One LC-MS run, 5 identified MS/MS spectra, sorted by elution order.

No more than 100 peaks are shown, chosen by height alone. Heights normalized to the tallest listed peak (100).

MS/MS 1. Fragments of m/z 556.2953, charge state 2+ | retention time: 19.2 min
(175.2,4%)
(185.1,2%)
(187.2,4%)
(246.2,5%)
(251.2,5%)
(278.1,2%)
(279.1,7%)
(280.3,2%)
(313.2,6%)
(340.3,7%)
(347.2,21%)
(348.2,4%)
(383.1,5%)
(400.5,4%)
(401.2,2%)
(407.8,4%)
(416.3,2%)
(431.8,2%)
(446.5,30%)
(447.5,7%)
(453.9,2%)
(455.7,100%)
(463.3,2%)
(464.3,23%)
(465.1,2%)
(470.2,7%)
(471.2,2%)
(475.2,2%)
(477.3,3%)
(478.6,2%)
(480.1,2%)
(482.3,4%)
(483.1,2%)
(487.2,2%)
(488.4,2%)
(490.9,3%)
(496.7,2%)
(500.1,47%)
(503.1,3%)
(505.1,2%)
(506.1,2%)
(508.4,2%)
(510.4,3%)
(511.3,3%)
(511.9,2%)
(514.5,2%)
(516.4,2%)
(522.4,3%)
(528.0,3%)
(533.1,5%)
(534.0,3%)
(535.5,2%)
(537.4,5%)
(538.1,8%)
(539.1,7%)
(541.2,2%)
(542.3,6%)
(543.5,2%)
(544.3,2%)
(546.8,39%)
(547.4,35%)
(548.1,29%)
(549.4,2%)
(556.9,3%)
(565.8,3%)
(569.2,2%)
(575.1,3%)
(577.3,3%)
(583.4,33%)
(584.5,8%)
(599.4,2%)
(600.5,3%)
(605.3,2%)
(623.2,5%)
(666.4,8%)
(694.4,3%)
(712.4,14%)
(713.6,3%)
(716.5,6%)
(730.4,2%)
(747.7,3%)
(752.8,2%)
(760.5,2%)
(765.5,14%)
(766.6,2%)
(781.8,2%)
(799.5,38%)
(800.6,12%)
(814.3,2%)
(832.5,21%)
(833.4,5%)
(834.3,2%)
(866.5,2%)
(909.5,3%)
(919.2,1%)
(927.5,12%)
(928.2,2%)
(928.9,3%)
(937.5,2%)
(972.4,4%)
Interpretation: IAQSEHVTAR
P(correct): 99%
Molecular formula: C46H78N16O16
Monoisotopic mass: 1110.5782 Da
Residues whose order the peaks leave open: none
Peak labels: 175.2 = y1, 246.2 = y2, 347.2 = y3, 446.5 = y4, 583.4 = y5, 712.4 = y6, 799.5 = y7, 927.5 = y8, 464.3 = y8²⁺, 500.1 = y9²⁺, 313.2 = b3, 666.4 = b6, 765.5 = b7, 866.5 = b8, 937.5 = b9, 511.3 = b5-H2O, 547.4 = p-H2O²⁺, 447.5 = y4 13C, 584.5 = y5 13C, 766.6 = b7 13C, 800.6 = y7 13C

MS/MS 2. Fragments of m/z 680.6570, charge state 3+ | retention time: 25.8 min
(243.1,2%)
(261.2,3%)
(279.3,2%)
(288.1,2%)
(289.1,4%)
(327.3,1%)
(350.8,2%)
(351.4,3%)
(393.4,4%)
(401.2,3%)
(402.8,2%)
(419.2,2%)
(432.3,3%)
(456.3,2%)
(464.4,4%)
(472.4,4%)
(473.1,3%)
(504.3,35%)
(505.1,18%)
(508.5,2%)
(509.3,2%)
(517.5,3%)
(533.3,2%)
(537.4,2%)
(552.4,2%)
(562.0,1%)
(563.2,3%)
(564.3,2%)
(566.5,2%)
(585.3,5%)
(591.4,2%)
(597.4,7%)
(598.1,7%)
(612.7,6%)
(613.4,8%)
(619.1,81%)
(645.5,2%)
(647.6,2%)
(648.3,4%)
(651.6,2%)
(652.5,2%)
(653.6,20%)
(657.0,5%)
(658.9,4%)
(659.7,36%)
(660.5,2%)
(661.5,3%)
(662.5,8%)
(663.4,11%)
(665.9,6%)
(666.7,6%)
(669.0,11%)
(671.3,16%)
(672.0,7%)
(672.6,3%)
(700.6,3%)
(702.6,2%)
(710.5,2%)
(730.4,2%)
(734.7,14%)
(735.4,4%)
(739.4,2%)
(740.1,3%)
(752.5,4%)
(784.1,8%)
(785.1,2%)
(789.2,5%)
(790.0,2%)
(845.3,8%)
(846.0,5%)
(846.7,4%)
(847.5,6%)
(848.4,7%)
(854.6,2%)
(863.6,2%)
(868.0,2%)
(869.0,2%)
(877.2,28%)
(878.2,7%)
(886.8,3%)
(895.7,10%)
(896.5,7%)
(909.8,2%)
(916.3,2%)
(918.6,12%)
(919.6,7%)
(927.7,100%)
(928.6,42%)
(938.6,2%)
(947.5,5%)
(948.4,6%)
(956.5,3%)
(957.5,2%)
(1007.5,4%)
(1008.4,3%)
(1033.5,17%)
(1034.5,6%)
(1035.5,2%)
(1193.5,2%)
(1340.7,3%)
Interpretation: SVTGEVHHADSGYHVIGM(ox)K
P(correct): 99%
Molecular formula: C87H134N26O29S
Monoisotopic mass: 2038.9531 Da
Residues whose order the peaks leave open: S1-V2, A9-D10, S11-Y13, V15-M18
Peak labels: 563.2 = y5, 1007.5 = y9, 504.3 = y9²⁺, 1193.5 = y11, 597.4 = y11²⁺, 665.9 = y12²⁺, 734.7 = y13²⁺, 784.1 = y14²⁺, 848.4 = y15²⁺, 877.2 = y16²⁺, 927.7 = y17²⁺, 619.1 = y17³⁺, 710.5 = b7, 847.5 = b8, 1033.5 = b10, 1340.7 = b13, 947.5 = b18²⁺, 456.3 = b5-H2O, 845.3 = b16²⁺ or y7-H2O, 918.6 = y17-H2O²⁺ or b9, 1008.4 = y9 13C, 1034.5 = b10 13C

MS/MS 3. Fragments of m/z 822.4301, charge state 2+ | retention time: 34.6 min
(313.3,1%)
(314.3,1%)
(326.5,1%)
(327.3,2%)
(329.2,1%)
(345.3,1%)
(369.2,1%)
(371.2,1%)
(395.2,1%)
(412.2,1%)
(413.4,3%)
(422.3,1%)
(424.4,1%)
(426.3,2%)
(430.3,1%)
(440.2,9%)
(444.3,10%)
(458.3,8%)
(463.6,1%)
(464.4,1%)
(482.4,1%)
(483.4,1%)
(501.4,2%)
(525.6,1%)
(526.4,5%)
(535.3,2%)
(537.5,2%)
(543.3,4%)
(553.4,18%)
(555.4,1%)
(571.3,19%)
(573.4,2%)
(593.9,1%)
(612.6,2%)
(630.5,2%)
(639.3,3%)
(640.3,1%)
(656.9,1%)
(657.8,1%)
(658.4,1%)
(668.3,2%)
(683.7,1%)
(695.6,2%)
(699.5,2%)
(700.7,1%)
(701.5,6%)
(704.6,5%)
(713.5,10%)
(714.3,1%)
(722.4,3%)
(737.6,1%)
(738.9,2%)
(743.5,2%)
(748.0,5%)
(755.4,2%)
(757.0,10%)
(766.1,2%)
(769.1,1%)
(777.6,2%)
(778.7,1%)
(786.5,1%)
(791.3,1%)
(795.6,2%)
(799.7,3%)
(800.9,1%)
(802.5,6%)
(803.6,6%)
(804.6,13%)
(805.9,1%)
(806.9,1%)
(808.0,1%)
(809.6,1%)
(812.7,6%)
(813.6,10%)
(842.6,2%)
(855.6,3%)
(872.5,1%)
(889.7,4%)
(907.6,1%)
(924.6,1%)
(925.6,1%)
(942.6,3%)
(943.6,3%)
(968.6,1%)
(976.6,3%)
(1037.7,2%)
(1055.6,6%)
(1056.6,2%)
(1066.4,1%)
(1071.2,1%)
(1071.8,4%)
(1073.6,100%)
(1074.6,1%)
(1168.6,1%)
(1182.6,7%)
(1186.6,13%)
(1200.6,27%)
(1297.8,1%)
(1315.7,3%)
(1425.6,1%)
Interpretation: LSGAELPSSTKEPQSL
P(correct): 99%
Molecular formula: C70H118N18O27
Monoisotopic mass: 1642.8414 Da
Residues whose order the peaks leave open: L1-S2, G3-A4, P13-L16
Peak labels: 444.3 = y4, 701.5 = y6, 802.5 = y7, 889.7 = y8, 976.6 = y9, 1073.6 = y10, 1186.6 = y11, 1315.7 = y12, 722.4 = y14²⁺, 458.3 = b5, 571.3 = b6, 842.6 = b9, 1071.8 = b11, 1200.6 = b12, 426.3 = y4-H2O, 1055.6 = y10-H2O, 440.2 = b5-H2O, 553.4 = b6-H2O, 1182.6 = b12-H2O, 543.3 = a6, 713.5 = b14²⁺ or y14-H2O²⁺, 757.0 = b15²⁺ or y15-H2O²⁺, 813.6 = p-H2O²⁺, 1056.6 = y10-H2O 13C, 1074.6 = y10 13C

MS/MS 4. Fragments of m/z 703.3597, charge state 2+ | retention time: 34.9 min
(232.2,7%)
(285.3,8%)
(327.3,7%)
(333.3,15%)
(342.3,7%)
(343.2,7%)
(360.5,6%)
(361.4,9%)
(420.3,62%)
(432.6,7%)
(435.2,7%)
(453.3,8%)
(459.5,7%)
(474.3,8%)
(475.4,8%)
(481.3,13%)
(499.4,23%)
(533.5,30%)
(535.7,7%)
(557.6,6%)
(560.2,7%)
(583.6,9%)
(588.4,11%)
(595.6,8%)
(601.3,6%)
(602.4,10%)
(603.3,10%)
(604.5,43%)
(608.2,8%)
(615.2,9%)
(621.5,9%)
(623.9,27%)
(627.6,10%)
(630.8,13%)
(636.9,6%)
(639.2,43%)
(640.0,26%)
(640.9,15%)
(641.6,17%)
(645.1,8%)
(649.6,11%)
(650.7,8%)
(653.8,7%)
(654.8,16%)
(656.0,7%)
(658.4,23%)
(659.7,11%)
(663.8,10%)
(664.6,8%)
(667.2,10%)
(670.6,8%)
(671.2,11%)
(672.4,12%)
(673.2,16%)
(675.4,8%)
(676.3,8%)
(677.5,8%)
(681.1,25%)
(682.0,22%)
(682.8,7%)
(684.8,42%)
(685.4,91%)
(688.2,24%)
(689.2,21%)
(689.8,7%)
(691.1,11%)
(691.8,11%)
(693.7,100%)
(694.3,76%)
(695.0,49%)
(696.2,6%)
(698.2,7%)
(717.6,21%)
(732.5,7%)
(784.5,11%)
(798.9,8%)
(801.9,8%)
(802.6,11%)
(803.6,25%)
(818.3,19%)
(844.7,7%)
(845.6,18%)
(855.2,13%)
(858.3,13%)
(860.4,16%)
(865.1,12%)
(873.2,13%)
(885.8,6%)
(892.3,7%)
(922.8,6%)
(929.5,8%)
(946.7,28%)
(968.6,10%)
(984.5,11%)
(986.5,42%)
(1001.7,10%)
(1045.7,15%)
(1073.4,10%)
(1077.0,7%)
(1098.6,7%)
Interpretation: AC(cam)EVQTLALSTGR
P(correct): 99%
Molecular formula: C57H100N18O21S
Monoisotopic mass: 1404.7031 Da
Residues whose order the peaks leave open: A1-E3, S10-R13
Peak labels: 420.3 = y4, 533.5 = y5, 604.5 = y6, 717.6 = y7, 946.7 = y9, 1045.7 = y10, 361.4 = b3, 588.4 = b5, 802.6 = b7, 986.5 = b9, 343.2 = b3-H2O, 672.4 = b6-NH3, 784.5 = b7-H2O, 968.6 = b9-H2O, 560.2 = a5, 333.3 = y3 or a3, 694.3 = p-H2O²⁺

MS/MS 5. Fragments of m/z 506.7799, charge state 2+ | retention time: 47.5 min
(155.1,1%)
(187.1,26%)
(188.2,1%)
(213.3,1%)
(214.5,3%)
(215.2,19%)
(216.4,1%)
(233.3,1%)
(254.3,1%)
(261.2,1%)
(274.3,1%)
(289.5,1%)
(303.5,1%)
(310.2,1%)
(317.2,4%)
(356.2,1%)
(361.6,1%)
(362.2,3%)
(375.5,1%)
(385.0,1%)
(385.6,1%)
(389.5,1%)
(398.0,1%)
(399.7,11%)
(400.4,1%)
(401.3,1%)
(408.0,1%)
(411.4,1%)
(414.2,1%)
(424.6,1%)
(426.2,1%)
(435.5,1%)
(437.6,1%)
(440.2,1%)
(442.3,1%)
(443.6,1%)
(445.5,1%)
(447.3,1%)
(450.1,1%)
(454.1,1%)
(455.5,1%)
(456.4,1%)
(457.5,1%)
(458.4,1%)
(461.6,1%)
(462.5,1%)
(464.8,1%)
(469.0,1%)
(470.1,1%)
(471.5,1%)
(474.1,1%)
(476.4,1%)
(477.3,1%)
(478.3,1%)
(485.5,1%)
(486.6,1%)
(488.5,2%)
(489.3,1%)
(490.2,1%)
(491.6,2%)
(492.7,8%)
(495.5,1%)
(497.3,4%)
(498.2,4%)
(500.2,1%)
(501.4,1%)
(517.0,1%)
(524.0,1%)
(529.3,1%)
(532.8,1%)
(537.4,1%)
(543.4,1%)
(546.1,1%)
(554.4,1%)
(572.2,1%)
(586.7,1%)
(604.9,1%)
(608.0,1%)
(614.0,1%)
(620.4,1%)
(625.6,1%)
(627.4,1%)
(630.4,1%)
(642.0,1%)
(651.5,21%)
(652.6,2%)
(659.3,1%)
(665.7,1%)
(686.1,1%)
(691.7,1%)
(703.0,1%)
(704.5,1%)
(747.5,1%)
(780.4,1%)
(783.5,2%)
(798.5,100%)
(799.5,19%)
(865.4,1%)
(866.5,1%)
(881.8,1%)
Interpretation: TLFPMLYK
P(correct): 90%
Molecular formula: C50H77N9O11S
Monoisotopic mass: 1011.5463 Da
Residues whose order the peaks leave open: T1-L2, P4-K8
Peak labels: 651.5 = y5, 798.5 = y6, 399.7 = y6²⁺, 215.2 = b2, 362.2 = b3, 187.1 = a2, 652.6 = y5 13C, 799.5 = y6 13C

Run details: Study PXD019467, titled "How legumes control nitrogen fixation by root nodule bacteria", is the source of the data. Sample from Rhizobium johnstonii 3841. Experimental condition: strain: 3841; material: bacterial cells (nodule bacteroids mixed with free-living cells); mix: unlabelled pea nodule bacteroids vs 15N-labelled free-living cells (AMS with succinate). Proteolysis was carried out with trypsin. The instrument was LTQ Orbitrap, and the fragmentation method was CID. Low-resolution MS/MS; allow 0.5 m/z on fragment masses.